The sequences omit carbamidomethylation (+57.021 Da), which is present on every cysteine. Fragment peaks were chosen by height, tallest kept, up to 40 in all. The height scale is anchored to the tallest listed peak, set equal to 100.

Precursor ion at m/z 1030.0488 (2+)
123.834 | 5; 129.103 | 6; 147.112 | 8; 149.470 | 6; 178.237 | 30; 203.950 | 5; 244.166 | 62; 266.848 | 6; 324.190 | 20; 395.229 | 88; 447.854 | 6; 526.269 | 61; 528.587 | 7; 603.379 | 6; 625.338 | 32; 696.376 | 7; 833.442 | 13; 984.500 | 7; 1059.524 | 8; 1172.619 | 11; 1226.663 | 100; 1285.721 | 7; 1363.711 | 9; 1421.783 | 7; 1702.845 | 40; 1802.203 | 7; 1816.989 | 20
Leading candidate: [-17.0265]-QVIAMVAHPELIESSNLPK
Match probability: 0.99
PTMs: cyclisation to pyroglutamate on the N-terminus; Formula: C92H151N23O28S; Bonds covered: 11 of 18; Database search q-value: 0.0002; Organism: Trichoplusia ni; Observed mass: 2058.083 Da; Order taken from the database: Q1-I3, P9-E10, I12-N16
Marked peaks: y1 at 147.11, y2 at 244.17, y11 at 1226.66, y12 at 1363.71, b3 at 324.19, b4 at 395.23, b5 at 526.27, b6 at 625.34, b7 at 696.38, b8 at 833.44, b10 at 1059.52, b11 at 1172.62, b16 at 1702.85, y1-H2O at 129.10

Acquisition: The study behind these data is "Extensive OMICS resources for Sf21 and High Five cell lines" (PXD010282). Organisms in this study: Spodoptera frugiperda and Trichoplusia ni. Peptides were generated by digestion with trypsin. Processing: isotope clusters collapsed and converted to charge 1; other peaks left as measured.